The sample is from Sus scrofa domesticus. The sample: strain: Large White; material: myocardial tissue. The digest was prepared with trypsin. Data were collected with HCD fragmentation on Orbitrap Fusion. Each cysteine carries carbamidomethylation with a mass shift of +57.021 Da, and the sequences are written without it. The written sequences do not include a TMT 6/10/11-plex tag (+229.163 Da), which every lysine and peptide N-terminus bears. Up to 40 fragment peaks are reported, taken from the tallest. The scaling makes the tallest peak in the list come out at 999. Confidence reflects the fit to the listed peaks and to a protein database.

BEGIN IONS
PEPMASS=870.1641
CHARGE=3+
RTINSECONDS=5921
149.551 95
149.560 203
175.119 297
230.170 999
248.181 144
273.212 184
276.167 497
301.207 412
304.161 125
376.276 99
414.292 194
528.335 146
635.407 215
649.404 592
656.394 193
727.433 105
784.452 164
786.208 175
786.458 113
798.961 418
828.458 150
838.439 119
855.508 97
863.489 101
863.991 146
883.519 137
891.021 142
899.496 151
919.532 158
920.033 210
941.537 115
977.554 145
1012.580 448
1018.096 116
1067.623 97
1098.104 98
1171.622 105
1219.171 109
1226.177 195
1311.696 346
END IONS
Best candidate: AINQAGVGKPSDLAGPVVAETR [0.99]
Modified residues: only the fixed ones
Chemical formula: C108[13C]8H196N30[15N]2O35
Calculated monoisotopic mass: 2607.4750 Da
Share of listed intensity explained: 76%
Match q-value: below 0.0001
Stretches of unproven order: G8-K9, P10-D12, P16-E20
Ions assigned:
y1: 175.119
cleaved tag: 230.170
a1: 273.212
y2: 276.167
b1: 301.207
b2: 414.292
b3: 528.335
b9(2+): 649.404
b4: 656.394
b5: 727.433
b6: 784.452
b12(2+): 798.961
y8: 828.458
b13(2+): 855.508
y15(2+): 863.489
y15(2+) M+1: 863.991
b7: 883.519
b14(2+): 891.021
y9: 899.496
b15(2+): 919.532
b15(2+) M+1: 920.033
y17(2+): 941.537
y10: 1012.580
y20(2+): 1098.104
y13: 1311.696